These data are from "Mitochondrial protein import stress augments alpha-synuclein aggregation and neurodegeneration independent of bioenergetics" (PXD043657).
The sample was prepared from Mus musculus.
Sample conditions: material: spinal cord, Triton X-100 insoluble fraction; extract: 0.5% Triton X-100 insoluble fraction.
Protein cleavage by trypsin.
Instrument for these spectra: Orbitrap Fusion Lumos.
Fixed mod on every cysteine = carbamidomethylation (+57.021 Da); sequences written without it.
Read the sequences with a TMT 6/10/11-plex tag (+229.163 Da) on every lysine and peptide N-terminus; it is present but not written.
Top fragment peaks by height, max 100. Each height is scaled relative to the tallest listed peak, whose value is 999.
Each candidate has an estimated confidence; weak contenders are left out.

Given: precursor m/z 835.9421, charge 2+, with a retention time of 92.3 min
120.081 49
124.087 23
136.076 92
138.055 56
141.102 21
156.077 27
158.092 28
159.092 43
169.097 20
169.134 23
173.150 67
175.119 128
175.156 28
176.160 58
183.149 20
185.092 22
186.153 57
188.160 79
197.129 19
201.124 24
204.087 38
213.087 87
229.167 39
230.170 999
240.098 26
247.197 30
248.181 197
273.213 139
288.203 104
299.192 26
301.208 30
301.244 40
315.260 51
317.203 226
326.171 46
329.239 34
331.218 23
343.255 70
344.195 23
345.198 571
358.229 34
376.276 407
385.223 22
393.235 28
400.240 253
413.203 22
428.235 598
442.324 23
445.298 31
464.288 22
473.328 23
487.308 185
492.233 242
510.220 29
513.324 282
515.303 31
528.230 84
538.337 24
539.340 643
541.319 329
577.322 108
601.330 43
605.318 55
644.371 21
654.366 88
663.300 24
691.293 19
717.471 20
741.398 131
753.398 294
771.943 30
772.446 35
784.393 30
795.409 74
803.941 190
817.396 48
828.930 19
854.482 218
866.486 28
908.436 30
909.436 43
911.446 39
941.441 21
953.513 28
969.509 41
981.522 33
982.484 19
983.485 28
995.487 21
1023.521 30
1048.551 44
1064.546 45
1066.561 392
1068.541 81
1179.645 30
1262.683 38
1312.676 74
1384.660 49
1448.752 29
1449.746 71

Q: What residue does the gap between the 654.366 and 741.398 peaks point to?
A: Spacing 87.032 -> serine (S), residue mass 87.032.

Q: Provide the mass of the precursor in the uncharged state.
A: It is 1669.870 Da, since (m/z − 1.00728) × 2 gives that value.

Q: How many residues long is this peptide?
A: 10 residues in total.

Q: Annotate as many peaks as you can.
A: imm(Y) at 136.076; whole tag at 230.170; a1 at 317.203; int. IPD at 326.171; b1 at 345.198; y1 at 376.276; int. PDLS at 413.203; b2-CH4SO at 428.235; b2 at 492.233; int. PDLSD at 528.230; y2 at 539.340; b3-CH4SO at 541.319; a3 at 577.322; b3 at 605.318; y3 at 654.366; int. PDLSDY at 691.293; y4 at 741.398; b5-CH4SO at 753.398; precursor-CH4SO^2 at 803.941; b5 at 817.396; y5 at 854.482; b6-CH4SO at 866.486; b7-CH4SO at 953.513; y6 at 969.509; y7-H2O at 1048.551; y7 at 1066.561; b8-CH4SO at 1068.541; y8 at 1179.645; y9-CH4SO at 1262.683

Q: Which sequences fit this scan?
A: DM(ox)IPDLSDYK, 99%

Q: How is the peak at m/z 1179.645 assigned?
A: At m/z 1179.645 the ion is y8, which denotes the last 8 residues (IPDLSDYK), charge 1+.

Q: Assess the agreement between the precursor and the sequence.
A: Error +3.5 ppm vs. calculated m/z 835.9392.